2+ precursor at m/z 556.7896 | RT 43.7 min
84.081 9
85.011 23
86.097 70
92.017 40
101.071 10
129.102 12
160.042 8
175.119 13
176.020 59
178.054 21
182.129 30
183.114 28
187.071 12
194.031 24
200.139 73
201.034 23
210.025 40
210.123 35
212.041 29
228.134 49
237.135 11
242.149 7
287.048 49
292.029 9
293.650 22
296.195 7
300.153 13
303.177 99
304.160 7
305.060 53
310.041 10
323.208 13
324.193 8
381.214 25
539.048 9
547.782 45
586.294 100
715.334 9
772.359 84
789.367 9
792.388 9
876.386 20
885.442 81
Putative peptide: QVIGEPADQR
Posterior probability: 99%
Modified residues: none
Chemical formula: C46H77N15O17
Monoisotopic mass: 1111.5622 Da
Precursor mass error: +2.2 ppm
Bond coverage: 6 of 9
Source protein: POTRA domain-containing protein (PA4624, Q9HVG7)
Residues: 543-552
Taxon: Pseudomonas aeruginosa
Observed mass: 1111.565 Da
Order not shown by the fragments: Q1-V2, P6-D8
Fragment ions:
* 586.294 = y5
* 303.177 = y2
* 772.359 = y7
* 885.442 = y8
* 200.139 = a2
* 86.097 = imm(L/I)
* 228.134 = b2
* 547.782 = p-H2O++
* 210.123 = b2-H2O
* 381.214 = b4-NH3
* 293.650 = y5++
* 175.119 = y1
* 323.208 = b3-H2O
* 300.153 = int(IGE)
* 187.071 = int(GE)
* 101.071 = a1
* 715.334 = y6
* 792.388 = b8-H2O
* 324.193 = b3-NH3

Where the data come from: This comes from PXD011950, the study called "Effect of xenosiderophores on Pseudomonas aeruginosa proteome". Sample origin: Pseudomonas aeruginosa PAO1. Experimental condition: strain: PAO1; material: cell lysate; medium: iron-starvation medium. Peptides were generated by digestion with trypsin. Spectra from Q Exactive.